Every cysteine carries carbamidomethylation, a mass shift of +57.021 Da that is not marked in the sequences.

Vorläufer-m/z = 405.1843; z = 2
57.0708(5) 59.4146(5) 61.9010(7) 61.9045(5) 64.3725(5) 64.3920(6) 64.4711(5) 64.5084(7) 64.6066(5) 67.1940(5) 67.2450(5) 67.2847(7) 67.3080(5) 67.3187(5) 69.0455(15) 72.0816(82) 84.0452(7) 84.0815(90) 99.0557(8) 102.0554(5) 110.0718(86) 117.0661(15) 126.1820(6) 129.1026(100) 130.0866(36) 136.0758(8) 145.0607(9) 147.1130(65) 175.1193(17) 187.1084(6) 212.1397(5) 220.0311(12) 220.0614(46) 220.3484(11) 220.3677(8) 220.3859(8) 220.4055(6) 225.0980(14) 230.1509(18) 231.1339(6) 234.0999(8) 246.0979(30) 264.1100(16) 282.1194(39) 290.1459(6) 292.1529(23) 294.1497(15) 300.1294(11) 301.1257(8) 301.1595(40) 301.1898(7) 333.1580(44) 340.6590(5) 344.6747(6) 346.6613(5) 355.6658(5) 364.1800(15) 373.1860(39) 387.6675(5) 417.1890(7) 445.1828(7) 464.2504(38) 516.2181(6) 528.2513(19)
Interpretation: GSHYAM(ox)K
Est. probability: 99%
Mods: oxidation on M6; Elemental formula: C34H52N10O11S; Theoretical neutral mass: 808.3538 Da; Error: +0.3 ppm; Cleavages seen: 5 of 6; Protein: Electron transfer flavoprotein-ubiquinone oxidoreductase (Etf-QO, Q7JWF1); Neutral mass: 808.354 Da
Fragment matches: imm. K-NH3 (84.0815), imm. H (110.0718), a2+ (117.0661), y1-H2O+ (129.1026), y1-NH3+ (130.0866), imm. Y (136.0758), b2+ (145.0607), y1+ (147.1130), y2-CH4SO+ (230.1509), b3-H2O+ (264.1100), b3+ (282.1194), y2+ (294.1497), y5-CH4SO++ (301.1595), y3-CH4SO+ (301.1898), y5++ (333.1580), parent-CH4SO++ (373.1860), a4+ (417.1890), b4+ (445.1828), y4-CH4SO+ (464.2504), b5+ (516.2181), y4+ (528.2513)

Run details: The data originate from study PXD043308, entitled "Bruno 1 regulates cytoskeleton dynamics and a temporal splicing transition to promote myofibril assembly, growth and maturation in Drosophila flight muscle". Source species: Drosophila melanogaster. Proteolysis: trypsin. Spectra were recorded on Q Exactive HF using HCD fragmentation.